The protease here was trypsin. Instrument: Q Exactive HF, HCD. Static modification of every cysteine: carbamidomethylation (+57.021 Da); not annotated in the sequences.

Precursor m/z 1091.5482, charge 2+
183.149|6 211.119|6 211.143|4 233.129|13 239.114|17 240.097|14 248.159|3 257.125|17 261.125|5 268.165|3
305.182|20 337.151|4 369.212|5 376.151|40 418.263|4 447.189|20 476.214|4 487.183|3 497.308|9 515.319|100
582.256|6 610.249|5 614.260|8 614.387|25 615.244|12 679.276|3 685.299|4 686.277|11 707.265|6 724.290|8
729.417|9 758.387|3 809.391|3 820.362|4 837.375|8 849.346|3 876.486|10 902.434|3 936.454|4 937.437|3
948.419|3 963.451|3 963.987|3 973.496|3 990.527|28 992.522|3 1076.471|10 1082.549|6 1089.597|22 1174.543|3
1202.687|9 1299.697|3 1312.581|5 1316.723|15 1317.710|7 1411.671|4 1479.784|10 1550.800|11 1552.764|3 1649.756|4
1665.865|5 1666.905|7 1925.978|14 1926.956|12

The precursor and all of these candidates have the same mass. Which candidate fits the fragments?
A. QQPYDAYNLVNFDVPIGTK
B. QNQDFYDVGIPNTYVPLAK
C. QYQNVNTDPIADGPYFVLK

QQPYDAYNLVNFDVPIGTK, labeled A.

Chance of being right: 99%
Fragment assignments: 248.16 -> y2+, 305.18 -> y3+, 418.26 -> y4+, 515.32 -> y5+, 614.39 -> y6+, 729.42 -> y7+, 876.49 -> y8+, 990.53 -> y9+, 1089.60 -> y10+, 1202.69 -> y11+, 1316.72 -> y12+, 1479.78 -> y13+, 1665.87 -> y15+, 1925.98 -> y17+, 257.13 -> b2+, 497.31 -> y5-H2O+, 973.50 -> y9-NH3+, 1299.70 -> y12-NH3+, 239.11 -> b2-H2O+, 240.10 -> b2-NH3+, 337.15 -> b3-NH3+, 614.26 -> b5-H2O+, 615.24 -> b5-NH3+, 685.30 -> b6-H2O+, 686.28 -> b6-NH3+, 849.35 -> b7-NH3+, 1076.47 -> b9-NH3+, 1174.54 -> b10-H2O+, 1649.76 -> b14-H2O+, 1082.55 -> p-H2O++, 183.15 -> int(PI-CO), 211.14 -> int(PI), 233.13 -> int(PY-CO), 261.13 -> int(PY), 268.17 -> int(PIG), 369.21 -> int(PIGT), 376.15 -> int(PYD), 447.19 -> int(PYDA), 476.21 -> int(VNFD), 610.25 -> int(PYDAY), 724.29 -> int(PYDAYN)